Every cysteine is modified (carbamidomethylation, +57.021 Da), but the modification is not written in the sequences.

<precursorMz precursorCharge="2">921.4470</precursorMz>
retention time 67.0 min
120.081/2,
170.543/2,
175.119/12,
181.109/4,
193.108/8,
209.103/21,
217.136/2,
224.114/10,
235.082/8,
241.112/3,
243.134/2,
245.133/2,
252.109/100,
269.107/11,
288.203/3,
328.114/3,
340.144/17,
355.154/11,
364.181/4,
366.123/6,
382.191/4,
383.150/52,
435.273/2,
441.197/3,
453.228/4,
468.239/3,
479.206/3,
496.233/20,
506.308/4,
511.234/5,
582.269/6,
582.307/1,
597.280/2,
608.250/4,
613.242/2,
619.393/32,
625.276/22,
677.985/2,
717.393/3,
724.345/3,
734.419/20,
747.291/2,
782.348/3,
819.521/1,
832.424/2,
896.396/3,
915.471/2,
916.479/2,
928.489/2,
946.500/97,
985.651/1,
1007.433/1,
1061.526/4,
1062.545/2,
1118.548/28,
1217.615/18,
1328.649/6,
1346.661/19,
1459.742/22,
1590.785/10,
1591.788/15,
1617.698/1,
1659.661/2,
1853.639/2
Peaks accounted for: 120.081 (F immonium); 175.119 (y(1)+); 217.136 (int. ML-CO); 224.114 (a(2)+); 241.112 (int. HM-CO); 243.134 (int. LE); 245.133 (int. ML); 252.109 (b(2)+); 269.107 (int. HM); 288.203 (y(2)+); 328.114 (int. DPD); 355.154 (a(3)+); 382.191 (int. HML); 383.150 (b(3)+); 435.273 (y(3)+); 441.197 (int. PDDL); 468.239 (a(4)+); 496.233 (b(4)+); 506.308 (y(4)+); 511.234 (int. HMLE); 597.280 (a(5)+); 619.393 (y(5)+); 625.276 (b(5)+); 717.393 (y(6)-NH3+); 724.345 (b(6)+); 734.419 (y(6)+); 832.424 (y(7)-NH3+); 896.396 (b(8)+); 928.489 (y(8)-H2O+); 946.500 (y(8)+); 1061.526 (y(9)+); 1118.548 (y(10)+); 1217.615 (y(11)+); 1328.649 (y(12)-H2O+); 1346.661 (y(12)+); 1459.742 (y(13)+); 1590.785 (y(14)+); 1591.788 (y(14)+ M+1)
Proposed peptide: (carb)-AHMLEVGDPDDLAFLR [0.99]
Mods: carbamylation on the N-terminus
Monoisotopic mass: 1840.8778 Da
Precursor error: +0.9 ppm
Matched intensity: 83%
Bonds covered: 13 of 15
From protein: Mannosyl-oligosaccharide glucosidase (MOGS, Q13724)
Location: 520-535
Protein's organism: Homo sapiens
Observed mass: 1840.879 Da
Stretches of unproven order: A1-H2, P9-D10

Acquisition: The sample was taken from Homo sapiens. The sample: clinical group: histologically normal; time: adult; material: monocytes; extract: basic reversed-phase peptide fractionation; method: basic reversed-phase fractionation, LTQ Orbitrap Elite; fraction: 12. Fragmentation was done with HCD.